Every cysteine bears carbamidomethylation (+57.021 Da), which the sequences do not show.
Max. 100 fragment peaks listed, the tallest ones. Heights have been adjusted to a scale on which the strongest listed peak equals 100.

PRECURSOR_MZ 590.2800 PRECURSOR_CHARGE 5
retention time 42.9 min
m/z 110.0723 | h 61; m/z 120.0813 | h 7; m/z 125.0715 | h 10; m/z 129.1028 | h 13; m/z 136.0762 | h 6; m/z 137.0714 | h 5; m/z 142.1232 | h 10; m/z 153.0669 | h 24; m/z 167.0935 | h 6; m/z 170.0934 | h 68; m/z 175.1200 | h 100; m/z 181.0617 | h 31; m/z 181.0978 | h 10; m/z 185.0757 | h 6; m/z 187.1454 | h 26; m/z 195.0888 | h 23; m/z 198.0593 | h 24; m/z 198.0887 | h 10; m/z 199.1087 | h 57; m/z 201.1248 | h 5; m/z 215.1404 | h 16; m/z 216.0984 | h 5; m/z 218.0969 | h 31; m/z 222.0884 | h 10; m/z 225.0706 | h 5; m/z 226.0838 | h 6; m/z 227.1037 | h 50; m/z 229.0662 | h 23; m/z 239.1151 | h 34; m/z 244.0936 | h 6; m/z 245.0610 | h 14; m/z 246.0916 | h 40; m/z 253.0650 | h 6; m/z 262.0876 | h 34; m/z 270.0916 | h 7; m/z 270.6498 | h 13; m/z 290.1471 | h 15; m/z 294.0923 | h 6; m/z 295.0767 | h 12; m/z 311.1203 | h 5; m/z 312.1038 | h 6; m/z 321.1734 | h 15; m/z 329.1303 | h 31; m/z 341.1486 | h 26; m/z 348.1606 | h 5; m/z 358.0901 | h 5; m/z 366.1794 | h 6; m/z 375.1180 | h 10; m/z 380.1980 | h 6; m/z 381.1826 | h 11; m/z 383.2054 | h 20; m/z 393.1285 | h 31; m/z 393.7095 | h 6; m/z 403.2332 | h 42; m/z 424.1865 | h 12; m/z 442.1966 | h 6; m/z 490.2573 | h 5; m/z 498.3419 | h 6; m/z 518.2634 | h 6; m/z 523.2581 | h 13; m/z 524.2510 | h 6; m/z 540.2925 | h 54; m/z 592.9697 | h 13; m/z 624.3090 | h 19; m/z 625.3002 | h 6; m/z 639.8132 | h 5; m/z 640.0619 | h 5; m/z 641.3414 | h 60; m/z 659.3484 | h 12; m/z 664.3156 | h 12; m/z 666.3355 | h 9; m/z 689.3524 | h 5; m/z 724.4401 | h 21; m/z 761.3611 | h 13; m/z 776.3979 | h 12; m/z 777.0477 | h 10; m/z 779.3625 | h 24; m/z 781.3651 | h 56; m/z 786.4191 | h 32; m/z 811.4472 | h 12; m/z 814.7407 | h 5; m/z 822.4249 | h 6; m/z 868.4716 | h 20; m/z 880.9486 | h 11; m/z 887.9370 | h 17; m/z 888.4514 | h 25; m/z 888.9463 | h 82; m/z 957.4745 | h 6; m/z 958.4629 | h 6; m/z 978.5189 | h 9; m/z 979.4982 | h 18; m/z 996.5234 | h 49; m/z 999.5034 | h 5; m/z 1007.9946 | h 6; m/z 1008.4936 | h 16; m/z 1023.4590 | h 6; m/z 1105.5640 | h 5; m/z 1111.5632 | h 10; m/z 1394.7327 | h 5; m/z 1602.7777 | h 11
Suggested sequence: NMM(ox)PENTVTHPERPWDQGGITHLDR
Reliability: about even, 50%
Close rivals: NM(ox)MPENTVTHPERPWDQGGITHLDR (about even, 45%)
The peaks do not settle the modification site.
Source protein: Protein O-linked-mannose beta-1,4-N-acetylglucosaminyltransferase 2 (POMGNT2, Q8NAT1)
Protein's organism: Homo sapiens
Peak annotations for the leading candidate:
| m/z | ion |
|---|---|
| 175.1200 | y1 |
| 888.9463 | y15^2+ |
| 110.0723 | imm(H) |
| 641.3414 | y5 |
| 199.1087 | PE-CO internal |
| 781.3651 | PERPWD internal |
| 540.2925 | y4 |
| 227.1037 | PE internal |
| 996.5234 | y9 |
| 403.2332 | y3 |
| 246.0916 | b2 |
| 239.1151 | TH internal |
| 393.1285 | b3 |
| 218.0969 | a2 |
| 329.1303 | b3-CH4SO |
| 341.1486 | PEN internal |
| 187.1454 | IT-CO internal |
| 229.0662 | b2-NH3 |
| 383.2054 | PER internal |
| 868.4716 | y8 |
| 624.3090 | y5-NH3 |
| 979.4982 | y9-NH3 |
| 215.1404 | IT internal |
| 290.1471 | y2 |
| 321.1734 | y5^2+ |
| 270.6498 | y4^2+ |
| 592.9697 | y15^3+ |
| 523.2581 | y4-NH3 |
| 811.4472 | y7 |
| 198.0887 | NT-H2O internal |
| 375.1180 | b3-H2O |
| 1111.5632 | y10 |
| 777.0477 | y20^3+ |
| 666.3355 | PERPW internal |
| 978.5189 | y9-H2O |
| 442.1966 | PENT internal |
| 226.0838 | EN-H2O internal |
| 1007.9946 | y17^2+ |
| 366.1794 | HLD internal |
| 957.4745 | y16^2+ |
| 244.0936 | EN internal |
| 201.1248 | TV internal |
| 490.2573 | y9-NH3^2+ |
| 216.0984 | NT internal |

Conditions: Sample species: Homo sapiens. Digest: trypsin. Fragmentation by HCD.